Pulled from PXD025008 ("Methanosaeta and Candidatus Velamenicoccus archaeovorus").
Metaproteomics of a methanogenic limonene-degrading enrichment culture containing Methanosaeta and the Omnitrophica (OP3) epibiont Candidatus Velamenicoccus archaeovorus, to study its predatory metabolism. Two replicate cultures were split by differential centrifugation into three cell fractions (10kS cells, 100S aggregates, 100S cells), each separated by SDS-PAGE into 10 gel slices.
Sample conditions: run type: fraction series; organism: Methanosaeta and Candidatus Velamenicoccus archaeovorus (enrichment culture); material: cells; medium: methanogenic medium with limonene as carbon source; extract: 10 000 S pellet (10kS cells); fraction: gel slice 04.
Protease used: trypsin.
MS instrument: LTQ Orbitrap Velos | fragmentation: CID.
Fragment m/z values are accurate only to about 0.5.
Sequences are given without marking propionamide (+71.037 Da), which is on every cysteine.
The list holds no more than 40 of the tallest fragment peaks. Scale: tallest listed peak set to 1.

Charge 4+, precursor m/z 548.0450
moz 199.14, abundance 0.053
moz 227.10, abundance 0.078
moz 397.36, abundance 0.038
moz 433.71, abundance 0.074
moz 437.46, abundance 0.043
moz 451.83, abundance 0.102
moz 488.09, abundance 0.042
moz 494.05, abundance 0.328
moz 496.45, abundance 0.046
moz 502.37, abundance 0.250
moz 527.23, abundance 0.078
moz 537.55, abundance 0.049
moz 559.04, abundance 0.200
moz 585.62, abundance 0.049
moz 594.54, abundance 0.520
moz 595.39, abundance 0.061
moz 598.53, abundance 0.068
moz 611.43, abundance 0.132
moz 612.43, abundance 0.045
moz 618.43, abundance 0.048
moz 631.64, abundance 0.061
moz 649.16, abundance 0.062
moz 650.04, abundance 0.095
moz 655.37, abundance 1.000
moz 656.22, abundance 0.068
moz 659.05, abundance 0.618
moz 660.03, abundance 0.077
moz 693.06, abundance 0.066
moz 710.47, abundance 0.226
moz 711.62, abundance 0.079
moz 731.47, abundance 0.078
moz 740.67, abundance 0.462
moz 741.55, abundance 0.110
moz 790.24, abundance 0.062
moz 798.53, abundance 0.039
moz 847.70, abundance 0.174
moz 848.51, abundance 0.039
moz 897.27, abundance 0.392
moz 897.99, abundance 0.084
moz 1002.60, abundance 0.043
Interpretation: IIAVVDVYEALTSDRPYHK - 99%
Formula: C100H157N25O30
Calculated monoisotopic mass: 2188.1528 Da
Error: -0.9 ppm
Matched intensity: 78%
Cleavages seen: 9 of 18
Neutral mass: 2188.151 Da
Annotated peaks: b2 at 227.10, b4 at 397.36, y7++ at 451.83, y12+++ at 494.05, b5 at 496.45, b10++ at 537.55, y9++ at 559.04, y10++ at 594.54, b6 at 611.43, b6 iso1 at 612.43, y11-H2O++ at 650.04, y17+++ at 655.37, y11++ at 659.05, b7 at 710.47, b7 iso1 at 711.62, y12-H2O++ at 731.47, y12++ at 740.67, y13++ at 790.24, y14++ at 847.70, y15++ at 897.27, b9 at 1002.60